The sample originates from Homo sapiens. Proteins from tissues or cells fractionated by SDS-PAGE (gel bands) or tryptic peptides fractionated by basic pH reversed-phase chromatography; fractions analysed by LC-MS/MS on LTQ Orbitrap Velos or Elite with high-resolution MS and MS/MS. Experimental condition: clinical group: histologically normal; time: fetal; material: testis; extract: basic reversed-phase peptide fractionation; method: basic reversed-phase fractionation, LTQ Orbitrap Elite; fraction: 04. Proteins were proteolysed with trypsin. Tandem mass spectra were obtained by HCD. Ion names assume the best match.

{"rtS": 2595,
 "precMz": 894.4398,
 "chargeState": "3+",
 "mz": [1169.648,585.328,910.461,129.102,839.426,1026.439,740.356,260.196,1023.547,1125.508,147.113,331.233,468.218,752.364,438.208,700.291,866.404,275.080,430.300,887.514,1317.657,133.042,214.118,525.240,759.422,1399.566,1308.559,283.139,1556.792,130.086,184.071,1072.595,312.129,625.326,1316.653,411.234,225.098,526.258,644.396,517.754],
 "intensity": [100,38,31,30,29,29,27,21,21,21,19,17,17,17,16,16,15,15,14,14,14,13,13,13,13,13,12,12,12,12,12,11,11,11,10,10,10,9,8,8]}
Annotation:
y1: 147.11
y2: 260.20
y3: 331.23
y4: 430.30
y6: 644.40
y7: 759.42
y8: 887.51
y10: 1072.60
y11: 1169.65
y11^2: 585.33
y14: 1556.79
b2: 214.12
b4: 438.21
b5: 525.24
b7: 752.36
b8: 866.40
b9: 1026.44
b10: 1125.51
b12: 1399.57
b12^2: 700.29
y1-H2O: 129.10
y1-NH3: 130.09
b3-H2O: 283.14
internal-SH: 225.10
internal-NC(+57.02): 275.08
internal-SHS: 312.13
internal-PGQK: 411.23
internal-PGQKD: 526.26
internal-PGQKDV: 625.33
imm C(cam): 133.04
Suggested sequence: (+43.01)-AVSHSLNNC(+57.02)VNC(+57.02)LPGQKDVDVALK (near certain)
Modified residues: carbamylation on the N-terminus, carbamidomethylation on C9 and carbamidomethylation on C12; Formula: C111H185N35O38S2; Monoisotopic mass: 2680.3061 Da; Precursor error: -3.2 ppm; Intensity explained: 75%; Bonds covered: 17 of 23; Protein match: Talin-2 (TLN2, Q9Y4G6); Protein's organism: Homo sapiens; Observed mass: 2680.298 Da